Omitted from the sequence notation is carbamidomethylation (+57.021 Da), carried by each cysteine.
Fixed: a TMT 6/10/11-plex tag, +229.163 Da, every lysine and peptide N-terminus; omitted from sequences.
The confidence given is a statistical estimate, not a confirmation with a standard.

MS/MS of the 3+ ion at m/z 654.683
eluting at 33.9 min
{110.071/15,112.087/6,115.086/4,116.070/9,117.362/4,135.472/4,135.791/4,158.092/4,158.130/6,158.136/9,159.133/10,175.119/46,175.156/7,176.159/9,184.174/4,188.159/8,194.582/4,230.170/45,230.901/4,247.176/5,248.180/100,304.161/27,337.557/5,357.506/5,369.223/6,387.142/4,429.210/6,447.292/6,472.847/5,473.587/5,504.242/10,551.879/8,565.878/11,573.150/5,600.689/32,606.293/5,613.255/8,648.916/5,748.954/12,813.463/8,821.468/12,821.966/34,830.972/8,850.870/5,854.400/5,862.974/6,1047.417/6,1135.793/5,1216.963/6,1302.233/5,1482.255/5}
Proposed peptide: KKGEM[Oxidation]T[Phospho]AEER
Posterior probability: 99%
PTMs: oxidation on M5 and phosphorylation on T6; Molecular formula: C71[13C]12H144N18[15N]3O28PS; Monoisotopic mass: 1961.0262 Da; Matched intensity: 27%; Backbone bonds with an ion: 5 of 9; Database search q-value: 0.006; Organism: Homo sapiens; Observed mass: 1961.027 Da
Explained peaks: 112.087 is immonium R-NH3, 158.092 is y1-NH3, 175.119 is y1, 230.170 is tag ion, 304.161 is y2, 472.847 is b2^2, 504.242 is y4, 565.878 is b4^2

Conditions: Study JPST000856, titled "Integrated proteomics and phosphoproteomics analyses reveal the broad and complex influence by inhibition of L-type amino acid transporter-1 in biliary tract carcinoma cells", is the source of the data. Sampled organism(s): Homo sapiens. The proteins were cleaved with trypsin. Analysis was carried out on Q Exactive.